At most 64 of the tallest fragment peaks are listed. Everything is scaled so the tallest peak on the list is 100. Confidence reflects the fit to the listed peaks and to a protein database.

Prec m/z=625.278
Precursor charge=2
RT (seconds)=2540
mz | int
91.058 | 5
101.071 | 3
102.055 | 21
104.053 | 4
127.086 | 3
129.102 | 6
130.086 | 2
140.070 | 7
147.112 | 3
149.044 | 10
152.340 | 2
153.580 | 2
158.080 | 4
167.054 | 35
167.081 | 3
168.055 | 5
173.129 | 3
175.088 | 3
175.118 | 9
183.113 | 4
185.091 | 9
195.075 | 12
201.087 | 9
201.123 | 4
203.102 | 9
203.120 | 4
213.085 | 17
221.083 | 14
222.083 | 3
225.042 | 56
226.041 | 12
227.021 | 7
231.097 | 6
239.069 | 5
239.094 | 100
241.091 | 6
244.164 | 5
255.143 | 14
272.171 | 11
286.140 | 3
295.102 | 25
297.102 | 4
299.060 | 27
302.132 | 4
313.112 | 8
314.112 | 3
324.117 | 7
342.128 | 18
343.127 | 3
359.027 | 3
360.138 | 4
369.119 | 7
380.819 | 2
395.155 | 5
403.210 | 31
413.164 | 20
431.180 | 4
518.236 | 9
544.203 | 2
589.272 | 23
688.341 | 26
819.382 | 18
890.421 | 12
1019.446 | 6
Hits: {"ETEAMVADMPR": "confident, 99%"}
Modified residues: none
Formula: C50H84N14O19S2
Calculated monoisotopic mass: 1248.5479 Da
Explained intensity: 37%
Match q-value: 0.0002
Protein: Exopolyphosphatase (gppA, A0A0K2GAY6)
Position in protein: 197-207
Precursor neutral mass: 1248.541 Da
Fragment assignments:
a(1)+ 102.055
M immonium 104.053
y(1)+ 175.118
a(2)+ 203.102
b(2)-H2O+ 213.085
b(2)+ 231.097
y(2)-NH3+ 255.143
y(2)+ 272.171
y(5)-H2O++ 286.140
int TEA 302.132
b(3)-H2O+ 342.128
b(3)+ 360.138
y(3)+ 403.210
b(4)-H2O+ 413.164
b(4)+ 431.180
y(4)+ 518.236
b(5)-H2O+ 544.203
y(5)+ 589.272
y(6)+ 688.341
y(7)+ 819.382
y(8)+ 890.421

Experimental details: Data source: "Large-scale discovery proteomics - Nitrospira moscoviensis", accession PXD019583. Organism(s): Nitrospira moscoviensis. Sample conditions: run type: fraction series; strain: M-1; genome: NZ_CP011801.1; material: cells; medium: NOB mineral salts medium with nitrite; setting: membrane bioreactor, steady state; extract: soluble protein fraction, high pH reversed-phase fractionated; fraction: high pH fraction 2. Digest: trypsin. Measured on Q Exactive.